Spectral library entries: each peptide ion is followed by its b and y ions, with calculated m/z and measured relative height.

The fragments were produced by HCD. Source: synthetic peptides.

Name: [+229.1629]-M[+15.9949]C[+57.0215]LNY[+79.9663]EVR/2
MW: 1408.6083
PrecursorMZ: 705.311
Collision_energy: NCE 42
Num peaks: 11
175.119 100 y1
274.187 87 y2
377.206 4 b1
403.230 4 y3
537.236 4 b2
646.260 3 y4
650.320 2 b3
760.303 4 y5
764.363 3 b4
873.387 7 y6
1033.417 4 y7

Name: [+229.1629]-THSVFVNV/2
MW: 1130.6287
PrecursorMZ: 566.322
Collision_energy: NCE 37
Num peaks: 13
118.086 3 y1
232.129 23 y2
327.692 100 b4(2+)
331.218 6 b1
401.226 62 b5(2+)
450.761 7 b6(2+)
468.277 22 b2
507.782 3 b7(2+)
555.309 57 b3
654.377 73 b4
801.446 50 b5
900.514 10 b6
1014.557 2 b7

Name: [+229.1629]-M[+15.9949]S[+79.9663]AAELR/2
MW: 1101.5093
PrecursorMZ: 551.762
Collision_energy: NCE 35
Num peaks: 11
175.119 37 y1
288.203 100 y2
377.206 5 b1
417.246 8 y3
488.283 8 y4
559.320 25 y5
615.241 1 b3
686.278 4 b4
726.318 3 y6
815.321 11 b5
928.405 2 b6

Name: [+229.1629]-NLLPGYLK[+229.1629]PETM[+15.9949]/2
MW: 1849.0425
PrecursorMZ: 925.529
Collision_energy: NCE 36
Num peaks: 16
166.053 2 y1
267.101 5 y2
344.213 56 b1
457.297 100 b2
493.196 7 y4
570.381 91 b3
667.434 1 b4
679.434 30 b8(2+)
724.456 3 b5
727.960 1 b9(2+)
792.482 7 b10(2+)
843.006 3 b11(2+)
850.454 3 y5
887.519 5 b6
1000.603 4 b7
1280.676 4 y9

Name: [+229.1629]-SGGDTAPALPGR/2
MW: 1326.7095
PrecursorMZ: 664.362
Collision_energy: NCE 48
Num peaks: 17
175.119 100 y1
232.140 9 y2
317.202 26 b1
329.193 85 y3
374.224 10 b2
431.245 10 b3
442.277 12 y4
513.314 3 y5
546.272 83 b4
610.367 17 y6
647.320 46 b5
681.404 7 y7
718.357 59 b6
782.452 25 y8
815.410 12 b7
886.447 12 b8
1011.522 1 y11

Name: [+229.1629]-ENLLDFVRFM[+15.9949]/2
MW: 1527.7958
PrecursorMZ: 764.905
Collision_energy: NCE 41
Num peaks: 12
166.053 6 y1
313.122 3 y2
359.213 15 b1
473.256 20 b2
586.340 28 b3
608.848 18 b8(2+)
682.382 2 b9(2+)
699.424 14 b4
715.360 6 y5
814.451 100 b5
961.519 30 b6
1060.588 14 b7

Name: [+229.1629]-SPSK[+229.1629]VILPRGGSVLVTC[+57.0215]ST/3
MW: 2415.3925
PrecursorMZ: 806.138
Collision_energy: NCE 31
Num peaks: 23
120.066 8 y1
207.098 19 y2
317.202 17 b1
367.128 29 y3
429.776 5 b4(2+)
468.176 13 y4
479.310 10 b5(2+)
535.852 14 b6(2+)
567.244 3 y5
592.394 18 b7(2+)
718.971 5 b9(2+)
819.509 6 b12(2+)
858.545 3 b4
869.043 35 b13(2+)
925.585 100 b14(2+)
975.119 93 b15(2+)
1025.643 50 b16(2+)
1050.606 7 y18(2+)
1105.658 9 b17(2+)
1183.781 4 b7
1233.626 4 y12
1346.710 3 y13
1558.862 2 y15

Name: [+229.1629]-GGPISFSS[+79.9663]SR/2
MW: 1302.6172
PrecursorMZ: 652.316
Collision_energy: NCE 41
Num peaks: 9
175.119 75 y1
262.151 58 y2
287.192 41 b1
344.213 72 b2
441.266 19 b3
554.350 76 b4
641.382 100 b5
788.450 26 b6
875.482 3 b7

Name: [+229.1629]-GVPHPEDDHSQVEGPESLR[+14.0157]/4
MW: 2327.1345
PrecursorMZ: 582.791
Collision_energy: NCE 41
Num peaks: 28
189.135 18 y1
287.192 9 b1
302.219 3 y2
308.177 7 y5(2+)
310.690 11 b4(2+)
386.260 100 b2
389.251 16 y3
405.198 7 b9(3+)
423.737 4 b6(2+)
434.209 8 b10(3+)
476.895 4 b11(3+)
481.251 6 b7(2+)
483.313 12 b3
518.293 9 y4
538.764 37 b8(2+)
607.294 10 b9(2+)
615.346 13 y5
620.372 37 b4
626.818 1 y11(2+)
650.810 6 b10(2+)
672.367 36 y6
714.839 2 b11(2+)
801.410 22 y7
900.479 10 y8
961.494 2 b7
1028.537 3 y9
1076.521 3 b8
1115.569 3 y10

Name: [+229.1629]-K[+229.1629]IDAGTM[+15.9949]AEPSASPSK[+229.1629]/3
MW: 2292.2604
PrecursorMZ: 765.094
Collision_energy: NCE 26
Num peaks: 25
280.684 2 y3(2+)
376.276 2 y1
408.273 14 b3(2+)
451.761 28 y7(2+)
463.308 1 y2
516.282 2 y8(2+)
522.826 2 b6(2+)
560.361 25 y3
596.344 9 b7(2+)
631.863 13 b8(2+)
647.393 14 y4
696.384 100 b9(2+)
718.430 7 y5
744.910 5 b10(2+)
788.426 6 b11(2+)
805.462 5 y6
823.945 10 b12(2+)
867.461 15 b13(2+)
902.514 58 y7
1031.557 4 y8
1044.645 1 b6
1102.594 3 y9
1262.718 2 b8
1391.760 11 b9
1478.736 2 y13

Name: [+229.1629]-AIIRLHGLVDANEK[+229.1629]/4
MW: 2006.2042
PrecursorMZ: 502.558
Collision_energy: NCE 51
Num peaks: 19
253.163 8 y2(2+)
301.207 26 b1
311.878 15 b6(3+)
330.885 4 b7(3+)
342.242 56 b4(2+)
376.276 100 y1
398.784 15 b5(2+)
414.291 30 b2
467.313 32 b6(2+)
495.824 89 b7(2+)
505.318 31 y2
527.375 15 b3
552.366 22 b8(2+)
601.900 5 b9(2+)
619.361 8 y3
659.414 16 b10(2+)
683.477 3 b4
796.561 2 b5
990.641 1 b7

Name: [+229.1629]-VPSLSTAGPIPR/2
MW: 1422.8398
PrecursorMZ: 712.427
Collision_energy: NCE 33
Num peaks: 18
175.119 2 y1
272.172 5 y2
329.239 89 b1
482.309 1 y4
513.323 1 b3
539.330 3 y5
548.311 4 y11(2+)
610.367 2 y6
626.407 2 b4
711.415 3 y7
798.447 5 y8
814.487 2 b6
885.524 3 b7
911.531 2 y9
942.546 6 b8
998.563 2 y10
1095.616 100 y11
1152.683 5 b10

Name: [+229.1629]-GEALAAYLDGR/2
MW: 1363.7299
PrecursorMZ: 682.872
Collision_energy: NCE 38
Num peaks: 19
175.119 8 y1
232.140 100 y2
287.192 5 b1
347.167 3 y3
416.234 13 b2
460.251 2 y4
487.271 13 b3
600.355 15 b4
623.315 2 y5
671.393 20 b5
694.352 3 y6
742.430 22 b6
765.389 4 y7
878.473 3 y8
905.493 8 b7
949.510 5 y9
1018.577 2 b8
1078.553 1 y10
1133.604 10 b9